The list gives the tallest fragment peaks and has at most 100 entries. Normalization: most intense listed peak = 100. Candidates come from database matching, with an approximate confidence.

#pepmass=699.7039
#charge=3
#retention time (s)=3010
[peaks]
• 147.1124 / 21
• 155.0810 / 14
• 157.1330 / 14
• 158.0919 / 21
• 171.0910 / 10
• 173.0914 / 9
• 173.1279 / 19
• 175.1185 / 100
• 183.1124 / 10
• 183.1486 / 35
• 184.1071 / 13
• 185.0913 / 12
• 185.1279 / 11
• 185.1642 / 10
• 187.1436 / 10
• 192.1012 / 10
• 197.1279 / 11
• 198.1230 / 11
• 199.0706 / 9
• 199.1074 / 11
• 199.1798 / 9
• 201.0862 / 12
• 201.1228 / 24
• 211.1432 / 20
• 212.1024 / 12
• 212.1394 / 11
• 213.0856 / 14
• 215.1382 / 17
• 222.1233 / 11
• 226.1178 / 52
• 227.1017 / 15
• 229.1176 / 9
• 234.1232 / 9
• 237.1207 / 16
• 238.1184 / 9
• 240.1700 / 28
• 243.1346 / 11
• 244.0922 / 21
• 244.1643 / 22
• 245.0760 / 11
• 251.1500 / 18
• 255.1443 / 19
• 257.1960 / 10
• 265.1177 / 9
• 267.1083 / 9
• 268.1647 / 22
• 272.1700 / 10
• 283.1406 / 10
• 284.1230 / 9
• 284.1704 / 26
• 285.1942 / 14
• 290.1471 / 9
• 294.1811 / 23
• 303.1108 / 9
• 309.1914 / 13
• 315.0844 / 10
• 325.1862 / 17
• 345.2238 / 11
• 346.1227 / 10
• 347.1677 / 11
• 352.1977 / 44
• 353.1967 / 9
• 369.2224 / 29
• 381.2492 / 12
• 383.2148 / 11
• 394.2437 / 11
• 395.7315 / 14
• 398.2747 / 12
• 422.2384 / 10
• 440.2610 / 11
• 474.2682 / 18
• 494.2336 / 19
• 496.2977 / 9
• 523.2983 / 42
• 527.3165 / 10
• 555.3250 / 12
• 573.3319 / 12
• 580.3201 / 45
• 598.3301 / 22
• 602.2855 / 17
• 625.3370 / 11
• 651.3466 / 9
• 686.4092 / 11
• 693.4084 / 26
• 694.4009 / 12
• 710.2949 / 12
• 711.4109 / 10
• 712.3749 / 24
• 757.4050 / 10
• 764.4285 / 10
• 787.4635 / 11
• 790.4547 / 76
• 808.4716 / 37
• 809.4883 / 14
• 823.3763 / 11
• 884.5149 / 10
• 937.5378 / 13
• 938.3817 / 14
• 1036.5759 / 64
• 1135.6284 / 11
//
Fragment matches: y1 (175.1185), y2 (272.1700), y3 (369.2224), y4 (440.2610), y6 (598.3301), y7 (711.4109), y8 (808.4716), b2 (285.1942), b3 (398.2747), b4 (527.3165), b6 (757.4050), y1-NH3 (158.0919), y2-NH3 (255.1443), y3-NH3 (352.1977), y5-H2O (523.2983), y6-H2O (580.3201), y7-H2O (693.4084), y8-H2O (790.4547), y8-H2O^2+ (395.7315), b2-NH3 (268.1647), b3-NH3 (381.2492), a2 (257.1960), internal AAF (290.1471), internal TED (346.1227)
Likeliest peptide: K[Carbamyl]LLETEDQAAFPLGTAPPR, likely / [Carbamyl]-KLLETEDQAAFPLGTAPPR, unlikely
Same sequence; the site is what is uncertain.
Protein: Amine oxidase (LOC140685357, A0A6J3B5F3); Species: Vicugna pacos

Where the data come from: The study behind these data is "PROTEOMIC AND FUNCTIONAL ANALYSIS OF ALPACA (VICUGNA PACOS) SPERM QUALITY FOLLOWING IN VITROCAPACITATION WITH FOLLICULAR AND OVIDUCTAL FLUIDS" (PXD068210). The biological material was derived from Vicugna pacos. Sample conditions: material: follicular fluid; time: preovulatory (7-9 mm follicles). For digestion, trypsin was used. MS instrument: Q Exactive | fragmentation: HCD.